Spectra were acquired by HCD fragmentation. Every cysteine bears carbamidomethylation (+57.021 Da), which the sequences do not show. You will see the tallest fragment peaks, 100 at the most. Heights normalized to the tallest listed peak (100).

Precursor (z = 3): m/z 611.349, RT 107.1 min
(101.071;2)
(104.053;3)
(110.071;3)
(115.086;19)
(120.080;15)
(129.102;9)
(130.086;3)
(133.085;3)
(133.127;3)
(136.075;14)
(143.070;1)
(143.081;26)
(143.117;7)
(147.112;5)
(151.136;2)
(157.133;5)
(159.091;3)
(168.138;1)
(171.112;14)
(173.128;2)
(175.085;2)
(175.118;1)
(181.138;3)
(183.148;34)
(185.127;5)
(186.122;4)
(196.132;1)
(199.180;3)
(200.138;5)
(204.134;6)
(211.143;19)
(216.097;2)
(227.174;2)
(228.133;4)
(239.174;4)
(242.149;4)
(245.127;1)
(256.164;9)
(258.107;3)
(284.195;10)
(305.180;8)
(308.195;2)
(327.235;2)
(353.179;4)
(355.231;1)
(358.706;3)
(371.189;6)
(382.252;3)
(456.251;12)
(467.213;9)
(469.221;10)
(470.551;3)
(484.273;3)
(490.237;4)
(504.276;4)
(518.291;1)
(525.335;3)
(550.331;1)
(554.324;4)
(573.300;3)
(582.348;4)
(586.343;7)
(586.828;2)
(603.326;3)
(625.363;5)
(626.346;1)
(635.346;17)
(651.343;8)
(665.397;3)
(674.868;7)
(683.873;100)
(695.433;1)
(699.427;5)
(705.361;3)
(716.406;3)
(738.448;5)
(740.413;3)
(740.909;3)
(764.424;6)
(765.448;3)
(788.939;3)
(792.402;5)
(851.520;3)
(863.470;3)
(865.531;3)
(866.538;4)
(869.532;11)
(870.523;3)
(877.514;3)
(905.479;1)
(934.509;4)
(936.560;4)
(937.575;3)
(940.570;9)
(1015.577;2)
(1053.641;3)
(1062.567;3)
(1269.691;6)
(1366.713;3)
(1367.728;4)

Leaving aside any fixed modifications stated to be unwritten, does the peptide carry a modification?
Yes, it carries carbamylation on the N-terminus.

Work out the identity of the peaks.
147.11	y1
204.13	y2
305.18	y3
504.28	y5
651.34	y6
764.42	y7
877.51	y8
586.83	y11++
1269.69	y12
635.35	y12++
683.87	y13++
740.41	y14++
788.94	y15++
143.08	b1
256.16	b2
129.10	y1-H2O
130.09	y1-NH3
186.12	y2-H2O
626.35	y12-H2O++
674.87	y13-H2O++
582.35	b11-H2O++
115.09	a1
183.15	internal-IP-CO
199.18	internal-LL-CO
211.14	internal-IP
227.17	internal-LL
308.20	internal-PLP
353.18	internal-PPGT
490.24	internal-PPGTH
603.33	internal-PPGTHL
101.07	Q immonium
110.07	H immonium
120.08	F immonium
740.91	y14++ iso1

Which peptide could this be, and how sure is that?
  [Carbamyl]-VIPLPPGTHLLFAQTGK | 99%

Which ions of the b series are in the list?
b1 and b2.